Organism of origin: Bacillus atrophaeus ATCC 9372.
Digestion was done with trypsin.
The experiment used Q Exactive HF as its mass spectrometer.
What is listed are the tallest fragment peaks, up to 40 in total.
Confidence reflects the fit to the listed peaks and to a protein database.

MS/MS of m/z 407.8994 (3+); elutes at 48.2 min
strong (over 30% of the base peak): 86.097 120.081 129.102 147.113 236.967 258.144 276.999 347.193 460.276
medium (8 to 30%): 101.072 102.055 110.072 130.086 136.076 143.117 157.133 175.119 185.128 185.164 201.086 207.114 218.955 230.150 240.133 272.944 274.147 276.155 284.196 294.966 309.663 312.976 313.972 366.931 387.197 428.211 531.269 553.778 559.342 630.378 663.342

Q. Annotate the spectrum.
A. 86.10: immonium L/I, 101.07: immonium Q, 102.06: immonium E, 120.08: immonium F, 129.10: y1-H2O, 130.09: y1-NH3, 147.11: y1, 157.13: int LA-CO, 185.13: int LA, 201.09: int AE, 230.15: b2, 258.14: y2-H2O, 276.16: y2, 284.20: int AVL, 347.19: y3, 460.28: y4, 559.34: y5, 630.38: y6, 663.34: b6

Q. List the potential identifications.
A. TKSFQAVLAEK (confidence 99%)

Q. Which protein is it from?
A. Oxidoreductase (BATR1942_02770, A0ABM5LUQ6), residues 2 to 12.

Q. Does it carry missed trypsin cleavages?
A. The peptide has 1, after K2.